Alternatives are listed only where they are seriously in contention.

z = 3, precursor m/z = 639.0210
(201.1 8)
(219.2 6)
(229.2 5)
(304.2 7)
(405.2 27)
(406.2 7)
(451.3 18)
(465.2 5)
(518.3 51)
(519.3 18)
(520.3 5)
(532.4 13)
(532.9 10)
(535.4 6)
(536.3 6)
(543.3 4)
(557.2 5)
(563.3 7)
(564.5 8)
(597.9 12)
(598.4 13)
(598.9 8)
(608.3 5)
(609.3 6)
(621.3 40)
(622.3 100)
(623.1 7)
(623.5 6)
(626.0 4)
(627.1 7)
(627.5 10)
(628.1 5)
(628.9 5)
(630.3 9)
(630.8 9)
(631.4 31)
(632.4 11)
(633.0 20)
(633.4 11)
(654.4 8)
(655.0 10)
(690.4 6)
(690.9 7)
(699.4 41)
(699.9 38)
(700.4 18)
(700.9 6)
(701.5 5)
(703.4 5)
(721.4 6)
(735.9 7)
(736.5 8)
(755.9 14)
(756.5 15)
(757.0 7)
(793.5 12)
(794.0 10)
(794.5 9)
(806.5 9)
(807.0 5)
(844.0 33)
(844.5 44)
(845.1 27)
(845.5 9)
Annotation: 304.2 y2 +ER | 405.2 y3 +T | 518.3 y4 +L | 631.4 y5 +I | 532.4 y6²⁺ +K[iTRAQ8plex] | 598.4 y7²⁺ +M | 654.4 y8²⁺ +L | 735.9 y9²⁺ +Y | 793.5 y10²⁺ +D | 844.0 y11²⁺ +T | 229.2 b2 +DL | 608.3 b5 +TDY | 721.4 b6 +L | 699.4 b9²⁺ +MK[iTRAQ8plex]I | 755.9 b10²⁺ +L | 806.5 b11²⁺ +T | 703.4 b6-H2O | 201.1 a2 | 633.4 prec-H2O³⁺ | 406.2 y3 13C | 519.3 y4 13C | 632.4 y5 13C
Leading candidate: DLTDYLMK[iTRAQ8plex]ILTER
P(correct): 0.99
Calculated mass: 1914.0439 Da | Precursor mass error: -1.4 ppm | Share of listed intensity explained: 38% | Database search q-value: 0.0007 | Neutral mass: 1914.041 Da | Residues whose order the peaks leave open: D1-L2, E12-R13

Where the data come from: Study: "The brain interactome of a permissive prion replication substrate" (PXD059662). organism=Mus musculus. The sample: material: brain; treatment: in vivo formaldehyde crosslinking (transcardiac perfusion); extract: anti-PrP immunoprecipitation eluate (HuM-D18 Fab), tryptic peptides. Enzyme used for proteolysis: trypsin. The mass spectrometer used was Orbitrap Fusion, with CID as the fragmentation method. Fragment tolerance: 0.5 m/z.